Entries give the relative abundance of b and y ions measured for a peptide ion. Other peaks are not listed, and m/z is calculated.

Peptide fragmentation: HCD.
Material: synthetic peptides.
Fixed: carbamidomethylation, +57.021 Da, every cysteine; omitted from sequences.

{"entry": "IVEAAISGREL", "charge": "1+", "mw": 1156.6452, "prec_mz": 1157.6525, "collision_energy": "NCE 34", "mz_values": [213.160,342.202,413.239,484.277,561.299,816.457,897.515,1044.568], "intensity_values": [7,14,20,45,9,49,27,100], "annotation": ["b2+","b3+","b4+","b5+","y5+","y8+","b9+","y10+"]}

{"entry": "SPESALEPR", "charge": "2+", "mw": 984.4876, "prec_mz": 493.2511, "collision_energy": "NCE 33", "mz_values": [175.119,185.092,272.172,314.135,401.167,401.214,449.735,472.204,514.298,585.336,672.367,801.410,898.463], "intensity_values": [73,49,78,27,5,19,69,4,37,41,100,64,5], "annotation": ["y1+","b2+","y2+","b3+","b4+","y3+","y8++","b5+","y4+","y5+","y6+","y7+","y8+"]}

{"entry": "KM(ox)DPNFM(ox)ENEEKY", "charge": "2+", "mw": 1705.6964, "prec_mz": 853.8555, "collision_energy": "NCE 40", "mz_values": [182.081,276.138,310.176,391.165,439.219,553.229,602.260,682.304,749.329,811.347,896.364,958.382,1105.451], "intensity_values": [12,25,100,53,13,4,23,16,28,7,7,5,5], "annotation": ["y1+","b2+","y2+","b3+","y3+","y8++","b5+","y5+","b6+","y6+","b7+","y7+","y8+"]}

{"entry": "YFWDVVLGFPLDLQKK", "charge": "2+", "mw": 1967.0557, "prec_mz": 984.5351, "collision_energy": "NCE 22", "mz_values": [147.113,311.139,403.266,516.350,612.245,711.314,810.382,829.469,841.514,923.466,980.488,988.583,1045.604,1127.556,1158.688,1257.757], "intensity_values": [6,4,6,14,17,29,31,33,55,36,19,30,100,22,48,30], "annotation": ["y1+","b2+","y3+","y4+","b4+","b5+","b6+","y14++","y7+","b7+","b8+","y8+","y9+","b9+","y10+","y11+"]}

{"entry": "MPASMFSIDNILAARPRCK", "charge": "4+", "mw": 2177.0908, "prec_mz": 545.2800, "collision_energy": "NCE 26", "mz_values": [147.113,387.170,429.740,438.575,476.270,486.282,505.280,518.210,542.824,599.846,650.673,657.359,665.279,683.024,713.901,752.311,757.417,830.951,865.395,939.987,980.422,1094.464], "intensity_values": [6,3,8,4,6,49,8,12,16,30,3,100,12,6,23,16,20,5,4,3,5,6], "annotation": ["y1+","b4+","y7++","y11+++","y12+++","y8++","y13+++","b5+","y9++","y10++","y17+++","y11++","b6+","y18+++","y12++","b7+","y13++","y14++","b8+","y16++","b9+","b10+"]}

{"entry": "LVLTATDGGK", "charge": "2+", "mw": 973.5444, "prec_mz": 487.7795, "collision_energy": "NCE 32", "mz_values": [147.113,213.160,261.156,326.244,376.183,381.703,548.267,649.315,762.399,861.468], "intensity_values": [12,52,14,4,4,8,20,40,100,9], "annotation": ["y1+","b2+","y3+","b3+","y4+","y8++","y6+","y7+","y8+","y9+"]}

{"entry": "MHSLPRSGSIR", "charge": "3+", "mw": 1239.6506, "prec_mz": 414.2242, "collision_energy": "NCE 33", "mz_values": [175.119,269.107,288.203,356.139,375.235,386.725,432.257,443.267,469.223,486.783,519.289,533.777,555.312,772.442], "intensity_values": [20,21,1,1,1,10,3,11,1,100,8,1,34,1], "annotation": ["y1+","b2+","y2+","b3+","y3+","y7++","y4+","y8++","b4+","y9++","y5+","b10++","y10++","y7+"]}

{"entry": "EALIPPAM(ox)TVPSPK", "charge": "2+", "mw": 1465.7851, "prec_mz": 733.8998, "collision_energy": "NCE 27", "mz_values": [147.113,201.087,244.166,314.171,427.255,428.250,472.250,520.776,524.308,577.318,943.492,1040.544,1153.629], "intensity_values": [1,16,1,57,11,2,2,81,1,5,5,100,3], "annotation": ["y1+","b2+","y2+","b3+","b4+","y4+","y9++","y10++","b5+","y11++","y9+","y10+","y11+"]}

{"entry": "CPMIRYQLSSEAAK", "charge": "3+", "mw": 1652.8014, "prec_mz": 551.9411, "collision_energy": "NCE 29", "mz_values": [147.113,218.150,258.091,289.187,389.131,418.230,475.223,505.262,531.765,576.804,592.294,633.346,658.316,683.318,698.866,705.378,718.837,747.393], "intensity_values": [34,17,6,11,11,3,11,11,3,29,31,51,8,11,100,18,3,83], "annotation": ["y1+","y2+","b2+","y3+","b3+","y4+","b7++","y5+","b8++","y10++","y6+","y11++","b5+","b11++","y12++","y7+","b12++","y13++"]}

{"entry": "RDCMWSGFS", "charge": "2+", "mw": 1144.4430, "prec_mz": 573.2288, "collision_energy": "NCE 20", "mz_values": [106.050,253.118,310.140,375.147,397.172,447.173,520.707,563.206,583.251,749.286,836.318,893.339,1040.408], "intensity_values": [7,25,7,4,15,9,34,15,8,38,29,100,27], "annotation": ["y1+","y2+","y3+","b5++","y4+","b7++","b8++","b4+","y5+","b5+","b6+","b7+","b8+"]}